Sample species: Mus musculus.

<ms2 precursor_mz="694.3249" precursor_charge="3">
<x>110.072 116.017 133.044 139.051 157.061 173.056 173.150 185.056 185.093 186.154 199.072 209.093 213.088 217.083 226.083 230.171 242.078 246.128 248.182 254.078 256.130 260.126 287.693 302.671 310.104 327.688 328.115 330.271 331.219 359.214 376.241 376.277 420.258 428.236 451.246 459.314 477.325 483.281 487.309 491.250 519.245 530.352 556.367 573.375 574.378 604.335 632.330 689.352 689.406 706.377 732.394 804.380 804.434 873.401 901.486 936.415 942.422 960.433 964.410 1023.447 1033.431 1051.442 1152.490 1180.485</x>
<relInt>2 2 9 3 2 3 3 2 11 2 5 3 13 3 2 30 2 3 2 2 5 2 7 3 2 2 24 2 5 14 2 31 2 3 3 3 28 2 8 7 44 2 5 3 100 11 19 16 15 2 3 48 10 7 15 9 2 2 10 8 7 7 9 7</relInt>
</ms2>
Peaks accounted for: 376.277 y1 +K[+229.1629], 477.325 y2 +T, 574.378 y3 +P, 287.693 y3^2, 689.406 y4 +D, 804.434 y5 +D, 901.486 y6 +P, 451.246 y6^2, 359.214 b1 +[+229.1629]-E, 519.245 b2 +C[+57.0215], 632.330 b3 +L, 689.352 b4 +G, 804.380 b5 +N[+0.9840], 964.410 b6 +C[+57.0215], 1051.442 b7 +S, 1180.485 b8 +E, 459.314 y2-H2O, 556.367 y3-H2O, 1033.431 b7-H2O, 331.219 a1, 491.250 a2, 604.335 a3, 936.415 a6, 1023.447 a7, 1152.490 a8, 173.056 internal GN[+0.9840], 185.093 internal PD-CO, 199.072 internal SE-H2O, 213.088 internal PD, 217.083 internal SE, 328.115 internal PDD, 133.044 immonium C(cam), 230.171 intact tag
Proposed peptide: [+229.1629]-EC[+57.0215]LGN[+0.9840]C[+57.0215]SEPDDPTK[+229.1629]
Match confidence: confident
Calculated mass: 2079.9495 Da
Precursor error: +1.6 ppm
Bond coverage: 13 of 13
Protein match: Insulin receptor (Insr, P15208)
Observed mass: 2079.953 Da